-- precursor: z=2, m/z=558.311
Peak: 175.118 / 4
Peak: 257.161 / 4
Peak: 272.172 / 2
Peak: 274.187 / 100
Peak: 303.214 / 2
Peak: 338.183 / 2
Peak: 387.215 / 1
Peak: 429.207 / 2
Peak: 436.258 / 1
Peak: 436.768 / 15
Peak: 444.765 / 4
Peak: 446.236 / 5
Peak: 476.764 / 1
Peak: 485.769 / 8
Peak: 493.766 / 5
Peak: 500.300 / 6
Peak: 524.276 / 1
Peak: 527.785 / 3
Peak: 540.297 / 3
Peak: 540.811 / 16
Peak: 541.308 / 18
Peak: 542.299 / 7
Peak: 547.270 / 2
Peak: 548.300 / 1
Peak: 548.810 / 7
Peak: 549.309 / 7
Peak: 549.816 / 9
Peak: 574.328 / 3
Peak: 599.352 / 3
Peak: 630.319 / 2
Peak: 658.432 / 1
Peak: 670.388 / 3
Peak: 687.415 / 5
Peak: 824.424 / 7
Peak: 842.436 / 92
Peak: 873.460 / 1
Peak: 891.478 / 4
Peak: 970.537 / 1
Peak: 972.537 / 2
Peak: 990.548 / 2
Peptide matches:
* GADGKLKGDVR	99%
Elemental formula: C46H82N16O16
Monoisotopic mass: 1114.6095 Da
Precursor neutral mass: 1114.607 Da
Peak labels:
* 175.118 = y1
* 257.161 = y2-NH3
* 274.187 = y2
* 429.207 = b5
* 436.768 = y8 2+
* 446.236 = y4
* 485.769 = y9-NH3 2+
* 549.309 = precursor-H2O 2+
* 574.328 = y5
* 670.388 = b7
* 687.415 = y6
* 824.424 = b9-H2O
* 842.436 = b9
* 970.537 = y9-NH3

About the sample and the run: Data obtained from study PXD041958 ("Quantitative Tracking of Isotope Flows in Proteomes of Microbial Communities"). Sample conditions: organism: acid mine drainage microbial community; material: biofilm; time: time point 0; setting: laboratory bioreactor, 40 °C, aerobic. Enzymatic digestion was performed using trypsin. Instrument and fragmentation method: LTQ Orbitrap Velos, CID.